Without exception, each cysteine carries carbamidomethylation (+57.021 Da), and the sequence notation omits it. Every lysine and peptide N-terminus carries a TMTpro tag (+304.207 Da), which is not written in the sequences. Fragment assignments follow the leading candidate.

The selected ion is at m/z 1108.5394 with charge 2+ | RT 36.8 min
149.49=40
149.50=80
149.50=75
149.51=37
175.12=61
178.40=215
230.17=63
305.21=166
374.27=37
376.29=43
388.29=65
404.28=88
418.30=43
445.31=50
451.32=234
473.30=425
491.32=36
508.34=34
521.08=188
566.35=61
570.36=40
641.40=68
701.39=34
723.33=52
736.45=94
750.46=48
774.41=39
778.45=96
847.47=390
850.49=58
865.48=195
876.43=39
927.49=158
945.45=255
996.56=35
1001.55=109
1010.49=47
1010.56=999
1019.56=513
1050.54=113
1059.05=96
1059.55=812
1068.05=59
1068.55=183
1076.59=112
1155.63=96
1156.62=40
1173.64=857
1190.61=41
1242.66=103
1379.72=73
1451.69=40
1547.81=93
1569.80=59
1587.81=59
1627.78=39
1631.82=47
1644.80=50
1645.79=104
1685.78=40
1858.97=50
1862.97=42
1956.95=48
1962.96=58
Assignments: 305.21 (intact tag), 376.29 (a1), 404.28 (b1), 451.32 (y1), 473.30 (b2-H3PO4), 566.35 (y2), 570.36 (b3-H3PO4), 641.40 (b4-H3PO4), 736.45 (y4), 774.41 (y12-H3PO4²⁺), 778.45 (b5-H3PO4), 850.49 (y5), 876.43 (b5), 945.45 (b6-H3PO4), 1059.55 (precursor-H3PO4²⁺), 1076.59 (y7), 1155.63 (y8-H2O), 1156.62 (y8-NH3), 1173.64 (y8), 1242.66 (y9-H3PO4), 1379.72 (y10-H3PO4), 1547.81 (y12-H3PO4), 1627.78 (y12-H2O), 1645.79 (y12)
What it could be:
  VS(ph)PAHS(ph)PPENGLDK - 0.99
Modifications: phosphorylation on S2 and phosphorylation on S6; Chemical formula: C78[13C]14H150N20[15N]4O34P2; Intensity explained: 47%; Bond coverage: 9 of 13; From protein: Transducin-like enhancer protein 3 (TLE3, Q04726); Protein positions: 262-275; Taxon: Homo sapiens; Measured neutral mass: 2215.064 Da; Order not fixed by the main ion series: P3-H5, P8-E9, G11-L12

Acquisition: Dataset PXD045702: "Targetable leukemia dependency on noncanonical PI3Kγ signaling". Taxonomy: Homo sapiens. Conditions of this sample: extract: phosphopeptide enrichment (Fe-NTA). The peptides come from proteins digested with trypsin. The instrument was Orbitrap Fusion Lumos, and the fragmentation method was HCD.